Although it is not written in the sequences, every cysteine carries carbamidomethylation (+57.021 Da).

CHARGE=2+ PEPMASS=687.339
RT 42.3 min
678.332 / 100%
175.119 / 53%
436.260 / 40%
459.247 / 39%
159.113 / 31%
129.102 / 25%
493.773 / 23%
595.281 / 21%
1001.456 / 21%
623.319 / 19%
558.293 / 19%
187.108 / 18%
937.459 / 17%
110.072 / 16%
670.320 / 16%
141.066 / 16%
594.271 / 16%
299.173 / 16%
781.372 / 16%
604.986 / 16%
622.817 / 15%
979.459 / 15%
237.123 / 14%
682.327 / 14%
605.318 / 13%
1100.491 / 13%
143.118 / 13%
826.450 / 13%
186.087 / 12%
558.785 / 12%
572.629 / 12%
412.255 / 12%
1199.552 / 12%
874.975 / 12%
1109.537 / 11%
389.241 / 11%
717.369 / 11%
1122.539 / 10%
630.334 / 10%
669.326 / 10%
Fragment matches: 175.119: y1 +R, 436.260: y8(2+), 493.773: y9(2+) +D, 558.293: y10(2+) +E, 622.817: y11(2+) +E, 1100.491: b10, 1199.552: b11 +V, 678.332: prec-H2O(2+), 623.319: y11(2+) M+1
Interpretation: EEEDREVAAAVR
Confidence: confident
Other candidates: -
Mods: none | Elemental formula: C55H92N18O23 | Share of listed intensity explained: 38% | Bonds covered: 6 of 11 | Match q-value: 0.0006 | Neutral mass: 1372.663 Da | Order not shown by the fragments: R5-A10

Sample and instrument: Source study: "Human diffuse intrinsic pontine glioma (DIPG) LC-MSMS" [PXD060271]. Source organism: Homo sapiens. Sample details: material: cells; extract: anti-Flag immunoprecipitation. Digestion protease: trypsin. Recorded with HCD fragmentation (instrument: Q Exactive HF).